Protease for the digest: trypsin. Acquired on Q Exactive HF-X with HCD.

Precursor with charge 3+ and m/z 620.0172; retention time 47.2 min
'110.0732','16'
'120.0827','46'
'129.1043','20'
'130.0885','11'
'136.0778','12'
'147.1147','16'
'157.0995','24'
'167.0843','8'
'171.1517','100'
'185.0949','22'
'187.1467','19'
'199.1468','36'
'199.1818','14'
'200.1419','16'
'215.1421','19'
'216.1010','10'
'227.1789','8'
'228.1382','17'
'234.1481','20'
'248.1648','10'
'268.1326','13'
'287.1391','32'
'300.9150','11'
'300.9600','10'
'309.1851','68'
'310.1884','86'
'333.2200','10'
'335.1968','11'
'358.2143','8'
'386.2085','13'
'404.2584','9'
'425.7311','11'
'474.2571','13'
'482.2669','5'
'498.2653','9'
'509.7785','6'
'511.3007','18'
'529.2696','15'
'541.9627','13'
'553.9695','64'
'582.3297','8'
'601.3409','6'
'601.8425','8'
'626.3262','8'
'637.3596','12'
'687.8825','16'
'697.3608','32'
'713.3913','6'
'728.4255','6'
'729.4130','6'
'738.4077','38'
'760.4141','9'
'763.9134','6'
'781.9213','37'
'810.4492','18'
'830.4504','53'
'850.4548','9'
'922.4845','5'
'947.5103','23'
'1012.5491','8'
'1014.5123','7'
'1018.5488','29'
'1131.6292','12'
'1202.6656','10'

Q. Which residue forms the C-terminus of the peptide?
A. Lysine, K.

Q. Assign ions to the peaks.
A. 147.1147 = y1 +K; 248.1648 = y2 +T; 335.1968 = y3 +S; 498.2653 = y4 +Y; 626.3262 = y5 +Q; 697.3608 = y6 +A; 810.4492 = y7 +I; 947.5103 = y8 +H; 474.2571 = y8^2+; 1018.5488 = y9 +A; 509.7785 = y9^2+; 1131.6292 = y10 +I; 1202.6656 = y11 +A; 601.8425 = y11^2+; 637.3596 = y12^2+ +A; 687.8825 = y13^2+ +T; 738.4077 = y14^2+ +T; 781.9213 = y15^2+ +S; 830.4504 = y16^2+ +P; 553.9695 = y16^3+; 199.1468 = b2 +VV; 129.1043 = y1-H2O; 130.0885 = y1-NH3; 171.1517 = a2; 157.0995 = int. PS-CO; 167.0843 = int. PS-H2O; 185.0949 = int. PS; 529.2696 = int. PSTTAA; 110.0732 = imm H; 136.0778 = imm Y

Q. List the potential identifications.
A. VVPSTTAAIAHIAQYSTK 99%